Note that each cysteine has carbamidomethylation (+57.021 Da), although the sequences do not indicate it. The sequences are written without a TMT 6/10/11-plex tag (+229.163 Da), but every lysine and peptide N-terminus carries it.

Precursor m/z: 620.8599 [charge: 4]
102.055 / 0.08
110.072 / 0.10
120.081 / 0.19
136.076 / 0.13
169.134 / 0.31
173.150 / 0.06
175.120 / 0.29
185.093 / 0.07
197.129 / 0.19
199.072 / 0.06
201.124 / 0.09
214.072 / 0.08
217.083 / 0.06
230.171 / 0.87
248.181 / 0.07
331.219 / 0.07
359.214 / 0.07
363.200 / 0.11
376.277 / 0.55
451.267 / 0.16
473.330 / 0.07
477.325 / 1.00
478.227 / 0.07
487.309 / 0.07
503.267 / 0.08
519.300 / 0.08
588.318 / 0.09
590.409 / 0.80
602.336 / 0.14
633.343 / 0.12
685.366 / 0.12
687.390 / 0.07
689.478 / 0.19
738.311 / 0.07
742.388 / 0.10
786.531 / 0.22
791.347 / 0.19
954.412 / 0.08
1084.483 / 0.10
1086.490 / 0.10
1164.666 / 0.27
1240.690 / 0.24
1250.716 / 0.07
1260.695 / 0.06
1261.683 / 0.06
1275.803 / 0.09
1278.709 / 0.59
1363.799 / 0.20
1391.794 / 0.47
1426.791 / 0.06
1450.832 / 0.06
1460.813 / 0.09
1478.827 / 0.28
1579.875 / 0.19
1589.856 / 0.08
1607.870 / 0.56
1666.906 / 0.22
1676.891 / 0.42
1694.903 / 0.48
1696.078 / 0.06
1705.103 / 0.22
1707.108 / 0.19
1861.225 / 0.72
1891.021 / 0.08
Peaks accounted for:
* 376.277 = y1 +K
* 477.325 = y2 +T
* 590.409 = y3 +I
* 689.478 = y4 +V
* 786.531 = y5 +P
* 331.219 = b1 +T
* 519.300 = b3 +ST
* 633.343 = b4 +N
* 1164.666 = b7 +SSK
* 1278.709 = b8 +N
* 1391.794 = b9 +L
* 1478.827 = b10 +S
* 1607.870 = b11 +E
* 1694.903 = b12 +S
* 1891.021 = b14 +PV
* 1260.695 = b8-H2O
* 1261.683 = b8-NH3
* 687.390 = b9-H2O²⁺
* 1460.813 = b10-H2O
* 1589.856 = b11-H2O
* 1676.891 = b12-H2O
* 1250.716 = a8
* 1363.799 = a9
* 1450.832 = a10
* 1579.875 = a11
* 1666.906 = a12
* 169.134 = internal PV-CO
* 185.093 = internal SP
* 197.129 = internal PV
* 199.072 = internal SE-H2O
* 201.124 = internal LS
* 217.083 = internal SE
* 102.055 = immonium E
* 230.171 = whole tag
Plausible peptides:
#1 TSTNSSKNLSESPVITK (0.99)
Error: +0.1 ppm
Bonds covered: 13 of 16
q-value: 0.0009
Protein match: Nucleosome-remodeling factor subunit BPTF (BPTF, Q12830)
Protein positions: 1220-1236
Neutral mass: 2479.410 Da
Residues whose order the peaks leave open: S2-T3, S5-K7

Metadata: Sample organism: Homo sapiens. Sample details: strain: iPSC line with NKX2-1 GFP and SFTPC tdTomato reporters; material: iPSC-derived alveolar epithelial type 2 cells; genotype: doxycycline-inducible KRAS G12D in AAVS1; extract: whole proteome; tmt mix: doxycycline vs vehicle. Digestion enzyme: trypsin. Mass spectrometer used: Q Exactive HF-X. Fragment m/z values are singly charged equivalents where a charge could be assigned, and as recorded otherwise.